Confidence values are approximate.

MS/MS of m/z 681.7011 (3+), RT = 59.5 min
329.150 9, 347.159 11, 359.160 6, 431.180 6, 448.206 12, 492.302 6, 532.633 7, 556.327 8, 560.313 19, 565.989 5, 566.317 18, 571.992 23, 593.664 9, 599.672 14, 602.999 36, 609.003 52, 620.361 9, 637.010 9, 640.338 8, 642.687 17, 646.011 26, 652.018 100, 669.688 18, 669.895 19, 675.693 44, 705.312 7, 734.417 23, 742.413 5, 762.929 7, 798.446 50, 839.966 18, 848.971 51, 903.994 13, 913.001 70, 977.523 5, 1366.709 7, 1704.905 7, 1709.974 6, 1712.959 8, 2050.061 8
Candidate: ASKGLK[Acetyl]DLKQQVEGATQEA - 35%; alternatively [Acetyl]-ASKGLKDLKQQVEGATQEA - 30%; alternatively ASK[Acetyl]GLKDLKQQVEGATQEA - 20%; alternatively ASKGLKDLK[Acetyl]QQVEGATQEA - 10%
From protein: Adipogenesis regulatory factor (Cadr_000009002, A0A5N4DJ89)
Position in protein: 2-20
Protein's organism: Camelus dromedarius
Fragment annotation (first sequence):
* 347.16 = y3
* 448.21 = y4
* 705.31 = y7
* 742.41 = b7
* 492.30 = b9^2
* 556.33 = b10^2
* 620.36 = b11^2
* 669.90 = b12^2
* 734.42 = b13^2
* 762.93 = b14^2
* 798.45 = b15^2
* 848.97 = b16^2
* 913.00 = b17^2
* 977.52 = b18^2
* 329.15 = y3-H2O
* 431.18 = y4-NH3
* 839.97 = b16-H2O^2
* 903.99 = b17-H2O^2
* 675.69 = precursor-H2O^3
* 359.16 = TQE internal

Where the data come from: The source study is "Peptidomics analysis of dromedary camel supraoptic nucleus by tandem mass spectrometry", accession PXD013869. Sample origin: Camelus dromedarius. Recorded for this sample: run type: fraction series; material: supraoptic nucleus; setting: winter; extract: aqueous 2,5-dihydroxybenzoic acid extract, C18 HPLC fraction. Enzyme field: none; sample not digested. Tandem mass spectra were obtained on impact HD.